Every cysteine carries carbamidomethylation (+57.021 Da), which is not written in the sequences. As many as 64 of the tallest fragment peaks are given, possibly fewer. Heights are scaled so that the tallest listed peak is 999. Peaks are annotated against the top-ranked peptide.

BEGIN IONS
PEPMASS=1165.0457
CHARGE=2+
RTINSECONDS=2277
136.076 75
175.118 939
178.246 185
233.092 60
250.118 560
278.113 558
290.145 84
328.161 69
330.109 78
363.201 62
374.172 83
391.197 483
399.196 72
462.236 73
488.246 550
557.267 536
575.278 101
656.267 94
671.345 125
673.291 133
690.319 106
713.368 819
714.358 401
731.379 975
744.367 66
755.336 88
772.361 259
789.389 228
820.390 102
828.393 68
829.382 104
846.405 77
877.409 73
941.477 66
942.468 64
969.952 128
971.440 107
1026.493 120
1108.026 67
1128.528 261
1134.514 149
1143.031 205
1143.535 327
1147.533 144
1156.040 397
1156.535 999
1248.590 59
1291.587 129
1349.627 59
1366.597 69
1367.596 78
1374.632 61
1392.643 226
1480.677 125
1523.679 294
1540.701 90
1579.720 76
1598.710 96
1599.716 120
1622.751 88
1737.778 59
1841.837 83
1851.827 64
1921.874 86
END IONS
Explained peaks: 175.118 y1; 290.145 y2; 488.246 y4; 731.379 y6; 846.405 y7; 1540.701 y13; 820.390 y14++; 877.409 y15++; 1026.493 y18++; 1108.026 y19++; 278.113 b2; 391.197 b3; 462.236 b4; 690.319 b6; 789.389 b7; 1598.710 b14; 1841.837 b16; 969.952 b17++; 713.368 y6-H2O; 714.358 y6-NH3; 828.393 y7-H2O; 829.382 y7-NH3; 941.477 y8-H2O; 942.468 y8-NH3; 1128.528 y10-NH3; 1291.587 y11-NH3; 1392.643 y12-NH3; 1523.679 y13-NH3; 1622.751 y14-NH3; 374.172 b3-NH3; 673.291 b6-NH3; 772.361 b7-NH3; 1921.874 b17-NH3; 250.118 a2; 363.201 a3; 1156.040 precursor-H2O++; 1156.535 precursor-NH3++; 328.161 NNV internal; 399.196 ANNV internal; 136.076 imm Y; 1599.716 b14 M+1
Rank 1: NYIANNVMTYGEIDSRPTDR (very high)
PTMs: none
Molecular formula: C98H153N29O35S
Error: -1.6 ppm
Matched intensity: 78%
Bond coverage: 13 of 19
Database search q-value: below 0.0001
Neutral mass: 2328.077 Da

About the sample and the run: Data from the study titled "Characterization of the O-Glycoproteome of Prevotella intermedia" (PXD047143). The sample derives from Prevotella intermedia ATCC 25611 = DSM 20706. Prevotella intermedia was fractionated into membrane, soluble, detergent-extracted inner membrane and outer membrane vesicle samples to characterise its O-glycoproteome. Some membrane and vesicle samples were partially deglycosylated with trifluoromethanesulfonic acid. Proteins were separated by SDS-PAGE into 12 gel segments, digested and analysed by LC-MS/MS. Conditions of this sample: strain: ATCC 25611. Enzyme: trypsin. Instrument used: Orbitrap Fusion Lumos.